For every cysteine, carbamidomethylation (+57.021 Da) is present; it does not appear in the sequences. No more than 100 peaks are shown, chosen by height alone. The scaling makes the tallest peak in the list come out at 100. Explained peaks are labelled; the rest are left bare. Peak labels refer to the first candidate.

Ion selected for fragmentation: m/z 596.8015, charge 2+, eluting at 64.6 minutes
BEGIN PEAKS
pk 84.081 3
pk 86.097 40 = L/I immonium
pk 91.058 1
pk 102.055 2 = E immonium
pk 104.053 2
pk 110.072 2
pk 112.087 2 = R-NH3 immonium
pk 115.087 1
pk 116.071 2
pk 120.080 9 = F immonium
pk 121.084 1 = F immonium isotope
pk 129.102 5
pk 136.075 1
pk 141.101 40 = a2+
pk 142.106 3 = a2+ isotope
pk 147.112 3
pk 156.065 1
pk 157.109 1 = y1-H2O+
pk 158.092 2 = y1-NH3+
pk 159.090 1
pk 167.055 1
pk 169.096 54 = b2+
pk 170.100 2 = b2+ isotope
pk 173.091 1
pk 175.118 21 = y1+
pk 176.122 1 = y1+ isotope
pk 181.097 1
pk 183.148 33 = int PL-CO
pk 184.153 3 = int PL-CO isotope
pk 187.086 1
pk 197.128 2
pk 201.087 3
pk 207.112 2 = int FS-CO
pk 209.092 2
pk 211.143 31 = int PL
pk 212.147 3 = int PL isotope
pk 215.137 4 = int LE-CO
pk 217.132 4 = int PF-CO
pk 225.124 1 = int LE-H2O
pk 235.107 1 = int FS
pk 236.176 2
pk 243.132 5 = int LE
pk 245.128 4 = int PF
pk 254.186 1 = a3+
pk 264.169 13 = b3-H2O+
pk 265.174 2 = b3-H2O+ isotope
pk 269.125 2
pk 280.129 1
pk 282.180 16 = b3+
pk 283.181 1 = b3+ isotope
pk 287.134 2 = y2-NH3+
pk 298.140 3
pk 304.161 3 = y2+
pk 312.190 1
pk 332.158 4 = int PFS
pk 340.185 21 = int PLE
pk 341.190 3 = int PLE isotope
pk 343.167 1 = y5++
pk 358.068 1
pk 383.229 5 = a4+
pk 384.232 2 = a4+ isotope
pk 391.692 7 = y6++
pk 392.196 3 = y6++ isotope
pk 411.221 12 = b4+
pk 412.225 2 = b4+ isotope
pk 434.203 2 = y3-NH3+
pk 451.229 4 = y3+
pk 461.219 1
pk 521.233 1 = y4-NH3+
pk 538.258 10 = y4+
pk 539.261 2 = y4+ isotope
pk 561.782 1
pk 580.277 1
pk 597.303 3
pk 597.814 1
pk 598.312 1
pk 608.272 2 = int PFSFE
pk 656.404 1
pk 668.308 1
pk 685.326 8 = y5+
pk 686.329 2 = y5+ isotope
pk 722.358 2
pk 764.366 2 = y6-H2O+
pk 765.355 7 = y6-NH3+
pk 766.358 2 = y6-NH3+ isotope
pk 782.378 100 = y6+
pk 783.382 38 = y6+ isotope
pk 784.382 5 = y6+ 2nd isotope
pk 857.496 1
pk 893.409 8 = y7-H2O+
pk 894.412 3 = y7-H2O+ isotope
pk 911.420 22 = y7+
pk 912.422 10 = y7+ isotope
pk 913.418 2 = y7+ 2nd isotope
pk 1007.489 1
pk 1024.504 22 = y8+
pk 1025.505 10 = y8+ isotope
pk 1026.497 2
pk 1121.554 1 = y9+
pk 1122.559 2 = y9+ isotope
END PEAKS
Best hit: APLEPFSFER
ID confidence: 0.99
Alternatives: none in contention
Precursor error: -3.3 ppm
Intensity explained: 91%
Cleavages seen: 9 of 9
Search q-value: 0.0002
Species: Nitrospira moscoviensis
Neutral mass: 1191.588 Da
Residues whose order the peaks leave open: none

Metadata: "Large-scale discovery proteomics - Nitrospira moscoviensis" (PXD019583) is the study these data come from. Organism(s): Nitrospira moscoviensis. Sample conditions: run type: fraction series; strain: M-1; genome: NZ_CP011801.1; material: cells; medium: NOB mineral salts medium with nitrite; setting: membrane bioreactor, steady state; extract: soluble protein fraction, high pH reversed-phase fractionated; fraction: high pH fraction 5. The protease used was trypsin. MS/MS acquired on Q Exactive.